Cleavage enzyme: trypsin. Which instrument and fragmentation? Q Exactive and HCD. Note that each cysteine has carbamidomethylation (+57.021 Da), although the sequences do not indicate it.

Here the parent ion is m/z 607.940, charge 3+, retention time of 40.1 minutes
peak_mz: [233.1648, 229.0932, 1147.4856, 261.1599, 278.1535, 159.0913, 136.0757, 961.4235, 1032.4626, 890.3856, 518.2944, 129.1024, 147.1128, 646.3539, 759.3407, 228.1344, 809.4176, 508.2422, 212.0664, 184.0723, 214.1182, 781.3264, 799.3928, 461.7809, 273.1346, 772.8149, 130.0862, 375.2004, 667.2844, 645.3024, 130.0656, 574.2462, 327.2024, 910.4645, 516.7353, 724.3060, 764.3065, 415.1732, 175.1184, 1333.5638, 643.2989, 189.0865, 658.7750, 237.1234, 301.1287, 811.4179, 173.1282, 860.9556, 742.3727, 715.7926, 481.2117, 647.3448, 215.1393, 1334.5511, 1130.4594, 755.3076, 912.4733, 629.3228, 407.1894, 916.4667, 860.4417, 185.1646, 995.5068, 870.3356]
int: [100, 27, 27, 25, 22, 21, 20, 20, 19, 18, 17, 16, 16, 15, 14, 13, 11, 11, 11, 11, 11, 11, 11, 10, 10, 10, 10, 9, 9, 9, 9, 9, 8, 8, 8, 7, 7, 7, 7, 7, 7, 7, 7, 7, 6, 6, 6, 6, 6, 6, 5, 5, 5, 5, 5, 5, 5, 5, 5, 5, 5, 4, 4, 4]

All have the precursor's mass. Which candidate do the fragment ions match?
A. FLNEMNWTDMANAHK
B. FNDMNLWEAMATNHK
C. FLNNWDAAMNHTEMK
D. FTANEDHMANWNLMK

Choice C (FLNNWDAAMNHTEMK).

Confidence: 0.99
Marked peaks: 147.1128 -> y1; 278.1535 -> y2; 407.1894 -> y3; 508.2422 -> y4; 645.3024 -> y5; 759.3407 -> y6; 890.3856 -> y7; 961.4235 -> y8; 481.2117 -> y8(2+); 1032.4626 -> y9; 516.7353 -> y9(2+); 1147.4856 -> y10; 574.2462 -> y10(2+); 1333.5638 -> y11; 667.2844 -> y11(2+); 724.3060 -> y12(2+); 781.3264 -> y13(2+); 261.1599 -> b2; 375.2004 -> b3; 129.1024 -> y1-H2O; 130.0862 -> y1-NH3; 1130.4594 -> y10-NH3; 658.7750 -> y11-NH3(2+); 715.7926 -> y12-NH3(2+); 772.8149 -> y13-NH3(2+); 764.3065 -> b13-NH3(2+); 233.1648 -> a2; 228.1344 -> int(LN); 229.0932 -> int(NN); 273.1346 -> int(NW-CO); 301.1287 -> int(NW); 415.1732 -> int(NNW); 159.0913 -> imm W